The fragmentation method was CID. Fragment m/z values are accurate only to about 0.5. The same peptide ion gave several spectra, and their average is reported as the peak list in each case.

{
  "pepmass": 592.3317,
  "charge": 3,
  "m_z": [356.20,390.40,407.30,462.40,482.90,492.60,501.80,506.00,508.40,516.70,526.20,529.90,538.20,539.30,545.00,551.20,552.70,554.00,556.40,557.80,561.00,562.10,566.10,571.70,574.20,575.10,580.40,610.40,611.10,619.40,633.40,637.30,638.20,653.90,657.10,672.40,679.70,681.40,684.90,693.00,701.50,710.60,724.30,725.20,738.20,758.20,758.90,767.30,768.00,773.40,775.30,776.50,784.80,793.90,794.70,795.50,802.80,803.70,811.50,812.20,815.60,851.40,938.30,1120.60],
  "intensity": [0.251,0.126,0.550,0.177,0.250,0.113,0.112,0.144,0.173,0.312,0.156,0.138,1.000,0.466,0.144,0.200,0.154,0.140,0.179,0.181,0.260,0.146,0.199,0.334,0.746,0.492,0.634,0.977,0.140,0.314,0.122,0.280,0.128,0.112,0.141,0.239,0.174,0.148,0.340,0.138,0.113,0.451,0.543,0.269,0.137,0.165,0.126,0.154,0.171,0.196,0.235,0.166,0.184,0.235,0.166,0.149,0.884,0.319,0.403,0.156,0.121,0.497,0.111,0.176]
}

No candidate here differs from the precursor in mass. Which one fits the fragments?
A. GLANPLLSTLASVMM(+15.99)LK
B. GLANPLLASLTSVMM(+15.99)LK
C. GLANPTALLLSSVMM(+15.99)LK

GLANPTALLLSSVMM(+15.99)LK, listed as C. Matched b and y fragment ions: 11 for A, 11 for B and 14 for C.

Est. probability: 0.90
Competing matches: GLANPTALLLSSVM(+15.99)MLK (0.10)
Fragment matches, taking the likeliest candidate: y4 = 538.20 | b13-H2O(2+) = 610.40 | y15(2+) = 802.80 | y3 = 407.30 | y6 = 724.30 | b9 = 851.40 | y4+i = 539.30 | y13(2+) = 710.60 | y7 = 811.50 | b14(2+) = 684.90 | b13(2+) = 619.40 | y5 = 637.30 | y6+i = 725.20 | b4 = 356.20 | b10(2+) = 482.90 | b12-H2O = 1120.60 | b11(2+) or a6 = 526.20 | y14(2+) = 767.30 | y5+i = 638.20